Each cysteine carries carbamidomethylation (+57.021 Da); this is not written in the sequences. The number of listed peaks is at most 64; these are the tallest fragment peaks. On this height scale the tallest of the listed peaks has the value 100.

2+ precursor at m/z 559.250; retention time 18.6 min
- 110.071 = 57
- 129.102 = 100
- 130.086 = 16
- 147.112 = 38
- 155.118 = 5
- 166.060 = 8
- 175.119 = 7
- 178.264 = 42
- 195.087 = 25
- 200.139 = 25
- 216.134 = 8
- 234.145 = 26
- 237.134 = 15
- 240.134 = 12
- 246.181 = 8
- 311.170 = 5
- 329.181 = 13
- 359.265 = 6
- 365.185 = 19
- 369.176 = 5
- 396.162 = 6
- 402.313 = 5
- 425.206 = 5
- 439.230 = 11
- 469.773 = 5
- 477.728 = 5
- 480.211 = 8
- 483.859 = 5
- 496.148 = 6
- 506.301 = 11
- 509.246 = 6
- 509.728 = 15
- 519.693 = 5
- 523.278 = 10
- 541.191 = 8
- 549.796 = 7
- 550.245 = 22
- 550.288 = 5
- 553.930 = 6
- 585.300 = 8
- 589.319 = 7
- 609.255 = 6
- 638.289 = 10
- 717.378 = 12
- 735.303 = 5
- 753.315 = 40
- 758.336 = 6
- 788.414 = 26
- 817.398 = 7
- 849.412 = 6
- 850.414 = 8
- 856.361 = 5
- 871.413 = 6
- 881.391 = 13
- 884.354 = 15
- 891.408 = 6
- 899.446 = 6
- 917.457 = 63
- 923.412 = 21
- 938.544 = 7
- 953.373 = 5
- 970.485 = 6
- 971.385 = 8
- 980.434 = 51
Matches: {"HGSNIEDMSK": "99%"}
Modified residues: none | Theoretical neutral mass: 1116.4870 Da | Cleavages seen: 8 of 9 | From protein: Acetyl-CoA acetyltransferase 2 (ACAT2, A0A096N1E5) | Position in protein: 224-233 | Precursor neutral mass: 1116.485 Da | Residues whose order the peaks leave open: S3-N4
Fragment matches:
m/z 147.112: y1
m/z 234.145: y2
m/z 365.185: y3
m/z 480.211: y4
m/z 609.255: y5
m/z 923.412: y8
m/z 980.434: y9
m/z 195.087: b2
m/z 396.162: b4
m/z 509.246: b5
m/z 638.289: b6
m/z 753.315: b7
m/z 884.354: b8
m/z 971.385: b9
m/z 129.102: y1-H2O
m/z 130.086: y1-NH3
m/z 216.134: y2-H2O
m/z 735.303: b7-H2O
m/z 953.373: b9-H2O
m/z 856.361: a8
m/z 550.245: p-H2O++
m/z 110.071: H immonium

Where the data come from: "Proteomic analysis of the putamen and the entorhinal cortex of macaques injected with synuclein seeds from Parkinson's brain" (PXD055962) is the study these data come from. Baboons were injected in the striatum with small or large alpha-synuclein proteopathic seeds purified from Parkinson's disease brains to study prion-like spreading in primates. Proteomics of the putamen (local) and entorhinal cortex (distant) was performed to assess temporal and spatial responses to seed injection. Conditions of this sample: organism: Papio (baboon). Digestion protease: trypsin. MS/MS on Orbitrap Fusion Lumos, fragmentation by HCD.